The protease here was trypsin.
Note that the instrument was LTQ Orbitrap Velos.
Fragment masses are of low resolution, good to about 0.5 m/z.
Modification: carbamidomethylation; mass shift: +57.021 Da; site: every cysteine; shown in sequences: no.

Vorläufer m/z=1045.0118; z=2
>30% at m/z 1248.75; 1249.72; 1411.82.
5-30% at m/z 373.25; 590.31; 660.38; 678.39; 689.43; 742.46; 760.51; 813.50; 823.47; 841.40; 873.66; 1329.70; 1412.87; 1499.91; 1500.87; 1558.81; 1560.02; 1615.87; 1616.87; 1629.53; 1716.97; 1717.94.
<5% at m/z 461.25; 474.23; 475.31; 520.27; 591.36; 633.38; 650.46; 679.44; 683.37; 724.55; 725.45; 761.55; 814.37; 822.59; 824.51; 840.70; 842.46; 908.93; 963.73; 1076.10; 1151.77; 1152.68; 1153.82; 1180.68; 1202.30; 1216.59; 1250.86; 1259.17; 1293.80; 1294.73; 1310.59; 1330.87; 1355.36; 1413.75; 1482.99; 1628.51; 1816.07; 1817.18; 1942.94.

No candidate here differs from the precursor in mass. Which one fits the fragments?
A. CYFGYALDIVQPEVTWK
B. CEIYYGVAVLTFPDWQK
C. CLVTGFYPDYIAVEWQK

CLVTGFYPDYIAVEWQK, listed as C. The counts of b and y ions that match are 3 for A, 3 for B and 22 for C.

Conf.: 0.99
Annotated peaks:
y3 461.25
y4 590.31
y5 689.43
y6 760.51
y7 873.66
y9 1151.77
y10 1248.75
y11 1411.82
y12 1558.81
y13 1615.87
y14 1716.97
y15 1816.07
b3 373.25
b4 474.23
b6 678.39
b7 841.40
b10 1216.59
b11 1329.70
b13 1499.91
b16 1942.94
y6-H2O 742.46
b6-H2O 660.38
b7-H2O 823.47
a6 650.46
a7 813.50
y4 13C 591.36
b6 13C 679.44
y6 13C 761.55
b7-H2O 13C 824.51
b7 13C 842.46
y10 13C 1249.72
b11 13C 1330.87
y11 13C 1412.87
b13 13C 1500.87
y13 13C 1616.87
y14 13C 1717.94
y15 13C 1817.18